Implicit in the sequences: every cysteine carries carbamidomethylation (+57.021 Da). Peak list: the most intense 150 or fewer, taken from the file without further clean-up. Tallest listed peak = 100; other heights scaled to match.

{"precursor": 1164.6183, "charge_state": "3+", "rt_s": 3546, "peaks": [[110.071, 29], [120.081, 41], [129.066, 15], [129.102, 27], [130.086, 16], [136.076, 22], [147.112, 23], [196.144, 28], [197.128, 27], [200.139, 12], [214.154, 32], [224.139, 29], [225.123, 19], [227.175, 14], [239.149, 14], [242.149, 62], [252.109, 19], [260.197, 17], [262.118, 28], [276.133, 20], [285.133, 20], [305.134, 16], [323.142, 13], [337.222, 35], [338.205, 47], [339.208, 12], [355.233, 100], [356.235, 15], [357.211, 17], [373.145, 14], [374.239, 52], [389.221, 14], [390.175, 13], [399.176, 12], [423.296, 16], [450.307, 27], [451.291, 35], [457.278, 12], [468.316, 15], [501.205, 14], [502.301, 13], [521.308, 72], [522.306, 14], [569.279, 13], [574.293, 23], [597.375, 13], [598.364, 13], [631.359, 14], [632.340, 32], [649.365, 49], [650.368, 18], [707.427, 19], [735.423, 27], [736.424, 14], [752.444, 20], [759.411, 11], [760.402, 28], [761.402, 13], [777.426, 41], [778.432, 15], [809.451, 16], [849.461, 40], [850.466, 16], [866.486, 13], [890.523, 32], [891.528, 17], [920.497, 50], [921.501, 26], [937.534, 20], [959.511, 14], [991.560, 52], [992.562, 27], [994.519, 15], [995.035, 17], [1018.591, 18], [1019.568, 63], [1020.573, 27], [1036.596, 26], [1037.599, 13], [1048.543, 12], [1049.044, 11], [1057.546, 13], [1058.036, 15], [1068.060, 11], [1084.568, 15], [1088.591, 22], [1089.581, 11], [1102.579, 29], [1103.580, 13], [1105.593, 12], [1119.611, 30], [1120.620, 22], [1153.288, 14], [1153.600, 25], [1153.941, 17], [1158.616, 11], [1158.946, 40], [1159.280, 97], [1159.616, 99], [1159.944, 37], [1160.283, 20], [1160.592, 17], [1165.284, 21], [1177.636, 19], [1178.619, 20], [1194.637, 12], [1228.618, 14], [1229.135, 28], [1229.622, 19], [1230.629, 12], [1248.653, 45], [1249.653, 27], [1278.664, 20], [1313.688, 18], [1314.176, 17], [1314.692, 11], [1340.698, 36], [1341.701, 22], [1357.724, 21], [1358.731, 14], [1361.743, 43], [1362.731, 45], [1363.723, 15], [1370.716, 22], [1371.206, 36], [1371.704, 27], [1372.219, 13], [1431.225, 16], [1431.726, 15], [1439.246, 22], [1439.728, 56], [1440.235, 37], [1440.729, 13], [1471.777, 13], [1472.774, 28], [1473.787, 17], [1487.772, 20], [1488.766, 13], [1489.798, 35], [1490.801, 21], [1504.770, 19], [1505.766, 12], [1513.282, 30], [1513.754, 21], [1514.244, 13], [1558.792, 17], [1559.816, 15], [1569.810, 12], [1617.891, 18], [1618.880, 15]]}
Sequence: QLLLFHNAVSAYFAGNQKQLEQTLQQFNIK
Confidence: firm
Modified residues: none
Formula: C160H247N43O45
Matched intensity: 72%
Cleavages seen: 22 of 29
Organism: Homo sapiens
Precursor neutral mass: 3490.833 Da
Order not fixed by the main ion series: Q1-L2, S10-Y12, A14-Q17, T23-L24
Marked peaks:
110.071,imm H
120.081,imm F
129.066,int AG
129.102,y1-H2O
130.086,y1-NH3
136.076,imm Y
147.112,y1
214.154,a2
224.139,b2-H2O
225.123,b2-NH3
227.175,int LL
242.149,b2
252.109,int HN
260.197,y2
262.118,int FN
276.133,int QF
285.133,int FH
337.222,b3-H2O
338.205,b3-NH3
339.208,b3-NH3 iso1
355.233,b3
356.235,b3 iso1
357.211,y3-NH3
374.239,y3
389.221,y6²⁺
390.175,int QFN
399.176,int FHN
450.307,b4-H2O
451.291,b4-NH3
468.316,b4
521.308,y4
597.375,b5-H2O
598.364,b5-NH3
632.340,y5-NH3
649.365,y5
650.368,y5 iso1
735.423,b6-NH3
736.424,b6-NH3 iso1
752.444,b6
760.402,y6-NH3
761.402,y6-NH3 iso1
777.426,y6
778.432,y6 iso1
809.451,y13²⁺
849.461,b7-NH3
850.466,b7-NH3 iso1
866.486,b7
920.497,b8-NH3
921.501,b8-NH3 iso1
937.534,b8
991.560,y8
992.562,y8 iso1
994.519,y17²⁺
1018.591,b9-H2O
1019.568,b9-NH3
1020.573,b9-NH3 iso1
1036.596,b9
1037.599,b9 iso1
1057.546,b19-NH3²⁺
1068.060,y18²⁺
1102.579,y9-NH3
1103.580,y9-NH3 iso1
1119.611,y9
1120.620,y9 iso1
1158.616,p-H2O³⁺
1158.946,p-NH3³⁺
1159.280,p-NH3³⁺ iso1
1159.616,p-NH3³⁺ iso2
1159.944,p-NH3³⁺ iso3
1177.636,b11-NH3
1178.619,b21-NH3²⁺
1228.618,y21²⁺
1248.653,y10
1249.653,y10 iso1
1313.688,y23²⁺
1340.698,b12-NH3
1341.701,b12-NH3 iso1
1357.724,b12
1358.731,b12 iso1
1361.743,y11
1370.716,y24²⁺
1371.206,y24²⁺ iso1
1371.704,y24²⁺ iso2
1439.246,y25²⁺
1471.777,y12-H2O
1472.774,y12-NH3
1473.787,y12-NH3 iso1
1487.772,b13-NH3
1488.766,b13-NH3 iso1
1489.798,y12
1490.801,y12 iso1
1558.792,b14-NH3
1559.816,b27²⁺
1617.891,y13

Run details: The biological material was derived from Homo sapiens. Proteolysis: trypsin. The data were collected using HCD fragmentation.